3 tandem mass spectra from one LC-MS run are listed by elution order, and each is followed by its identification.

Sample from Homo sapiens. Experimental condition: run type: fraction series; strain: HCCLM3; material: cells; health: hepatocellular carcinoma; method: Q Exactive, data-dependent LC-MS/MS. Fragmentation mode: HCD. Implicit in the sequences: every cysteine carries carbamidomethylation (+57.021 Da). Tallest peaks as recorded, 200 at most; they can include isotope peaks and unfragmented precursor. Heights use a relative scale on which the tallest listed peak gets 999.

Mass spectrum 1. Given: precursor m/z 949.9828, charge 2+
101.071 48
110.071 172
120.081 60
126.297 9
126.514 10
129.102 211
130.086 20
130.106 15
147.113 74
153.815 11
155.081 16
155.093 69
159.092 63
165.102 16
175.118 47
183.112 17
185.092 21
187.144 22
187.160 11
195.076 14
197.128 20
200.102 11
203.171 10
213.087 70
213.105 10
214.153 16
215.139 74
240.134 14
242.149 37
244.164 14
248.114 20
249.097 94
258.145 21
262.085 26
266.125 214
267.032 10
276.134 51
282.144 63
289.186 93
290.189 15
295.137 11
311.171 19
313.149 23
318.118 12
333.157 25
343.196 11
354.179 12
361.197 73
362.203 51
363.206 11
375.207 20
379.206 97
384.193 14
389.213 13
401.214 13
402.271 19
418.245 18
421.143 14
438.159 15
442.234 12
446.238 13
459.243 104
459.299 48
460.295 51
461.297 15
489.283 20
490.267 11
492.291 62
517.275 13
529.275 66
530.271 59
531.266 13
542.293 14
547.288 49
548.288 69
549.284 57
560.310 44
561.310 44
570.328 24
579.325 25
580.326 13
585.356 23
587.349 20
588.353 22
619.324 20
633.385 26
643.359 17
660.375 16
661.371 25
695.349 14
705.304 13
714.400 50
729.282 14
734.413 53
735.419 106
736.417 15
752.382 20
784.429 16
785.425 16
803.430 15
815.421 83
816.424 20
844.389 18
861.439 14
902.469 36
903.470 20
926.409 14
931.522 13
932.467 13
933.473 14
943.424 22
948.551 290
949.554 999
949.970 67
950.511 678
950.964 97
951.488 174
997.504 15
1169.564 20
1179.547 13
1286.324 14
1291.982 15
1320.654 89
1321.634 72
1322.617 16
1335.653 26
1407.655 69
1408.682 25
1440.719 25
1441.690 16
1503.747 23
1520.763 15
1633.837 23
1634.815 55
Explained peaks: 147.113 y1, 560.310 y5, 815.421 y8, 902.469 y9, 1320.654 y13, 1407.655 y14, 1520.763 y15, 1633.837 y16, 266.125 b2, 379.206 b3, 492.291 b4, 579.325 b5, 997.504 b9, 1440.719 b14, 129.102 y1-H2O, 130.086 y1-NH3, 258.145 y2-NH3, 442.234 y4-NH3, 542.293 y5-H2O, 695.349 y14-H2O²⁺, 1503.747 y15-NH3, 752.382 y15-NH3²⁺, 248.114 b2-H2O, 249.097 b2-NH3, 361.197 b3-H2O, 561.310 b5-H2O, 1321.634 b13-H2O, 1322.617 b13-NH3, 295.137 int. PSQ-H2O, 313.149 int. PSQ, 101.071 imm Q, 110.071 imm H, 120.081 imm F, 130.106 y1-H2O+i, 580.326 b5+i, 816.424 y8+i, 903.470 y9+i
Possible peptides:
1) HQLLSPSSFSPSATPSQK, 99%
Mods: none
Mass error: -1.2 ppm
Measured neutral mass: 1897.951 Da
Order not fixed by the main ion series: H1-Q2, P6-F9, P11-A13, P15-Q17

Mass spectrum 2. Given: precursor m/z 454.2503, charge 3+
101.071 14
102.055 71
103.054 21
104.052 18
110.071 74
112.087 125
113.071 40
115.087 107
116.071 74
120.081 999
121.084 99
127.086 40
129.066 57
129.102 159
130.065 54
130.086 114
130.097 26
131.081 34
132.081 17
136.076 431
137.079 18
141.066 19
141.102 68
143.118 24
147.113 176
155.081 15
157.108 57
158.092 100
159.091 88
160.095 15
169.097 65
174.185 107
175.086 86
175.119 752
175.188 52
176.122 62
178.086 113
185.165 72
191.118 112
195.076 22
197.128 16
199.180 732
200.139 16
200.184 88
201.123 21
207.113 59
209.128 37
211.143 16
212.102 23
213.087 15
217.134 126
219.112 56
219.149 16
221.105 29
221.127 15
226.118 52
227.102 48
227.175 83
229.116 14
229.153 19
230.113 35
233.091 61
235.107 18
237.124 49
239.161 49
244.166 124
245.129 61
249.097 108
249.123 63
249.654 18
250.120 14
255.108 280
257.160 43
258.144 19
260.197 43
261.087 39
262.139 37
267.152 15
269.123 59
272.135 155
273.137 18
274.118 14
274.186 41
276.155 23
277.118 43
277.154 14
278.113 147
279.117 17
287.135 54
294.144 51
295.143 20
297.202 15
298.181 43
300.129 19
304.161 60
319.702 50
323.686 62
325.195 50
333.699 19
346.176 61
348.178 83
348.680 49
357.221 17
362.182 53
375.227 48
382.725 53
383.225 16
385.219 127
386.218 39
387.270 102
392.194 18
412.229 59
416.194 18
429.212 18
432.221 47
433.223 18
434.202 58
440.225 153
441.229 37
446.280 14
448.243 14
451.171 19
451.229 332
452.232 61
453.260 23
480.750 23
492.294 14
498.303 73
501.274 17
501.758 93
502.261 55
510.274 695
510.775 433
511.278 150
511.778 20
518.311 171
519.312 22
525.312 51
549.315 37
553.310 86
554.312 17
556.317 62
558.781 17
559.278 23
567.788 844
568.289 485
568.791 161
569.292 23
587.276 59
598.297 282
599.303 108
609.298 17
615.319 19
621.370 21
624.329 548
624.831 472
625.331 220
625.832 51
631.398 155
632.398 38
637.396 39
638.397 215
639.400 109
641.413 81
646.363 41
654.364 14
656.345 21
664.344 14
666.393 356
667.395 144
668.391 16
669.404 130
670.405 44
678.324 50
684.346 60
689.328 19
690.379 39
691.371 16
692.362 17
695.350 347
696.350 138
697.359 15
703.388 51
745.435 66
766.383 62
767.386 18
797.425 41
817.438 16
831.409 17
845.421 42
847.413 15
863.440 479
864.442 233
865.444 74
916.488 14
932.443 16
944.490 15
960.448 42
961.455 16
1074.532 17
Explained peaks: 175.119 y1, 304.161 y2, 451.229 y3, 226.118 y3²⁺, 598.297 y4, 695.350 y5, 348.178 y5²⁺, 766.383 y6, 863.440 y7, 432.221 y7²⁺, 510.274 y8²⁺, 567.788 y9²⁺, 624.329 y10²⁺, 227.175 b2, 498.303 b4, 249.654 b4²⁺, 298.181 b5²⁺, 666.393 b6, 333.699 b6²⁺, 157.108 y1-H2O, 158.092 y1-NH3, 287.135 y2-NH3, 434.202 y3-NH3, 678.324 y5-NH3, 845.421 y7-H2O, 501.274 y8-H2O²⁺, 501.758 y8-NH3²⁺, 558.781 y9-H2O²⁺, 559.278 y9-NH3²⁺, 615.319 y10-H2O²⁺, 745.435 b7-H2O, 199.180 a2, 638.397 a6, 448.243 p-H2O³⁺, 141.102 int. PA-CO, 169.097 int. PA, 201.123 int. ID-CO, 217.134 int. PF-CO, 229.116 int. ID, 245.129 int. PF, 249.123 int. FE-CO, 272.135 int. DR, 277.118 int. FE, 295.143 int. FF, 325.195 int. RPA, 385.219 int. IDR, 392.194 int. PFF, 440.225 int. DRPA, 689.328 int. PAPFFE, 102.055 imm E, 112.087 imm R-NH3, 120.081 imm F, 121.084 imm F+i, 176.122 y1+i, 200.184 a2+i, 273.137 int. DR+i, 348.680 y5²⁺+i, 441.229 int. DRPA+i, 452.232 y3+i, 502.261 y8-NH3²⁺+i, 510.775 y8²⁺+i, 511.278 y8²⁺+2i, 511.778 y8²⁺+3i, 568.289 y9²⁺+i, 568.791 y9²⁺+2i, 569.292 y9²⁺+3i, 599.303 y4+i, 624.831 y10²⁺+i, 625.331 y10²⁺+2i, 625.832 y10²⁺+3i, 639.400 a6+i, 667.395 b6+i, 696.350 y5+i, 697.359 y5+2i, 767.386 y6+i, 864.442 y7+i, 865.444 y7+2i
Possible peptides:
1) LIDRPAPFFER, 99%
Mods: none
Mass error: -0.6 ppm
Measured neutral mass: 1359.729 Da
Order not fixed by the main ion series: none

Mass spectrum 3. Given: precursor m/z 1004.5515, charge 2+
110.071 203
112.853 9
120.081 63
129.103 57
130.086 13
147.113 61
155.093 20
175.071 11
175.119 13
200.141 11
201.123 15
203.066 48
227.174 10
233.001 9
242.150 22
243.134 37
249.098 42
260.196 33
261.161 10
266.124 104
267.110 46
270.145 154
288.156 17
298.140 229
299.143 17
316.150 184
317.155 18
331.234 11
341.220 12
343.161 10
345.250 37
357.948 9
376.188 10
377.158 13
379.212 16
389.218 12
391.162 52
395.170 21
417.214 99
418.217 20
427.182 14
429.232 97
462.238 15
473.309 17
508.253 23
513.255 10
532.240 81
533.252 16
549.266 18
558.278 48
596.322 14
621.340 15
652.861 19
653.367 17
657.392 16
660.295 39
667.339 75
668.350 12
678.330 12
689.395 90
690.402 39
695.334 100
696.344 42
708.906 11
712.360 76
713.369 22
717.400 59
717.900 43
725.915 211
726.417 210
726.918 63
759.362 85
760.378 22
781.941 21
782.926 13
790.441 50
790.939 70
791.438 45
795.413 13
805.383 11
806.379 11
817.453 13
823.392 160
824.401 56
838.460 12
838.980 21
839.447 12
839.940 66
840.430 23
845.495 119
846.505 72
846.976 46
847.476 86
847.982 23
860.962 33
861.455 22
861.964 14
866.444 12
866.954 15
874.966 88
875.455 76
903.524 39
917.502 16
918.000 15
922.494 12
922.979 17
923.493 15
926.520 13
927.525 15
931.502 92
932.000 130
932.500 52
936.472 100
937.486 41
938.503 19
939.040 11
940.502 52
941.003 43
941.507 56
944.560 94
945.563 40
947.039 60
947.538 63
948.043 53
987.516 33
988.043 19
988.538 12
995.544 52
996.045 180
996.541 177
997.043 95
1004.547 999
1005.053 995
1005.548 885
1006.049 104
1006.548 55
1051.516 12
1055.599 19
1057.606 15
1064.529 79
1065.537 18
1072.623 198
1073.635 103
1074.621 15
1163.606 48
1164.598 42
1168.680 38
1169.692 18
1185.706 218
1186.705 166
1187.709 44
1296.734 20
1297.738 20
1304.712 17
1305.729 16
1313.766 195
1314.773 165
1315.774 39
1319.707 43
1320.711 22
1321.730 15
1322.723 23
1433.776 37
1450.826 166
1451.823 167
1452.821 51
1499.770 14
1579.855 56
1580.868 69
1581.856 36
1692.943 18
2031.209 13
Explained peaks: 147.113 y1, 260.196 y2, 331.234 y3, 689.395 y6, 845.495 y7, 944.560 y8, 1072.623 y9, 1185.706 y10, 1313.766 y11, 657.392 y11²⁺, 1450.826 y12, 725.915 y12²⁺, 1579.855 y13, 790.441 y13²⁺, 1692.943 y14, 846.976 y14²⁺, 903.524 y15²⁺, 947.039 y16²⁺, 203.066 b2, 316.150 b3, 429.232 b4, 558.278 b5, 695.334 b6, 823.392 b7, 936.472 b8, 1064.529 b9, 1163.606 b10, 1319.707 b11, 839.447 b14²⁺, 874.966 b15²⁺, 931.502 b16²⁺, 129.103 y1-H2O, 130.086 y1-NH3, 927.525 y8-NH3, 1055.599 y9-NH3, 1168.680 y10-NH3, 1296.734 y11-NH3, 1433.776 y12-NH3, 717.400 y12-NH3²⁺, 838.460 y14-NH3²⁺, 298.140 b3-H2O, 805.383 b7-H2O, 866.444 b15-NH3²⁺, 922.494 b16-H2O²⁺, 922.979 b16-NH3²⁺, 175.071 a2, 288.156 a3, 667.339 a6, 995.544 p-H2O²⁺, 996.045 p-NH3²⁺, 1004.547 p²⁺, 201.123 int. SI, 227.174 int. IL, 242.150 int. QI, 243.134 int. LE, 249.098 int. EH-H2O, 266.124 int. HQ, 267.110 int. EH, 341.220 int. IQV, 377.158 int. EHQ-H2O, 395.170 int. EHQ, 508.253 int. LEHQ, 110.071 imm H, 120.081 imm F, 299.143 b3-H2O+i, 317.155 b3+i, 690.402 y6+i, 717.900 y12-NH3²⁺+i, 726.417 y12²⁺+i, 726.918 y12²⁺+2i, 790.939 y13²⁺+i, 791.438 y13²⁺+2i, 806.379 b7-H2O+i, 824.401 b7+i, 846.505 y7+i, 847.476 y14²⁺+i, 847.982 y14²⁺+2i, 932.000 b16²⁺+i, 932.500 b16²⁺+2i, 945.563 y8+i, 947.538 y16²⁺+i, 948.043 y16²⁺+2i, 996.541 p-NH3²⁺+i, 997.043 p-NH3²⁺+2i, 1005.053 p²⁺+i, 1005.548 p²⁺+2i, 1006.049 p²⁺+3i, 1065.537 b9+i, 1073.635 y9+i, 1169.692 y10-NH3+i, 1186.705 y10+i, 1187.709 y10+2i, 1297.738 y11-NH3+i, 1314.773 y11+i, 1315.774 y11+2i, 1320.711 b11+i, 1451.823 y12+i, 1452.821 y12+2i, 1580.868 y13+i
Possible peptides:
1) DSILEHQIQVRPFNALK, 99%
Mods: none
Mass error: -0.9 ppm
Measured neutral mass: 2007.088 Da
Order not fixed by the main ion series: P12-N14